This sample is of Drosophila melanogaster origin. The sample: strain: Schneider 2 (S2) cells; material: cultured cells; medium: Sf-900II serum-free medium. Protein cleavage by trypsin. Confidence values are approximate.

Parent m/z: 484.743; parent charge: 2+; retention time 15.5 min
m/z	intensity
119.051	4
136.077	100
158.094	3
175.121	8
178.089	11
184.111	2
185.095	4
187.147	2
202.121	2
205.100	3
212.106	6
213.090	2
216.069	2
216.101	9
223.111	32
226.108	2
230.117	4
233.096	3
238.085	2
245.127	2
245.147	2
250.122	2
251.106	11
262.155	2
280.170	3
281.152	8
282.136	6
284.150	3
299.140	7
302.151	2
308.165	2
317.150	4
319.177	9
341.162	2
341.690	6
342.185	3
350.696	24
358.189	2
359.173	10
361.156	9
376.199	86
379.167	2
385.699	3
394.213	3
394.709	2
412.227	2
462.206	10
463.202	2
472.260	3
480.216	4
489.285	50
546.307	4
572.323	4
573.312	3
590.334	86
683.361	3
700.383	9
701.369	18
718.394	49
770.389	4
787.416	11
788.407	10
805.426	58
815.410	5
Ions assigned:
- 175.121: y1
- 262.155: y2
- 319.177: y3
- 376.199: y4
- 489.285: y5
- 245.147: y5(2+)
- 590.334: y6
- 718.394: y7
- 805.426: y8
- 251.106: b2
- 379.167: b3
- 480.216: b4
- 158.094: y1-NH3
- 245.127: y2-NH3
- 302.151: y3-NH3
- 358.189: y4-H2O
- 359.173: y4-NH3
- 472.260: y5-NH3
- 572.323: y6-H2O
- 573.312: y6-NH3
- 700.383: y7-H2O
- 701.369: y7-NH3
- 350.696: y7-H2O(2+)
- 787.416: y8-H2O
- 788.407: y8-NH3
- 394.213: y8-H2O(2+)
- 233.096: b2-H2O
- 361.156: b3-H2O
- 462.206: b4-H2O
- 223.111: a2
- 202.121: QT-CO internal
- 212.106: QT-H2O internal
- 216.101: SQ internal
- 230.117: QT internal
- 299.140: SQT-H2O internal
- 317.150: SQT internal
- 136.077: imm Y
Peptide: YSQTIGGSR
Confidence in the match: high, 99%
Molecular formula: C40H65N13O15 | Theoretical neutral mass: 967.4723 Da | Cleavages seen: 8 of 8 | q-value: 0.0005 | Protein: Large ribosomal subunit protein eL15 (RpL15, O17445)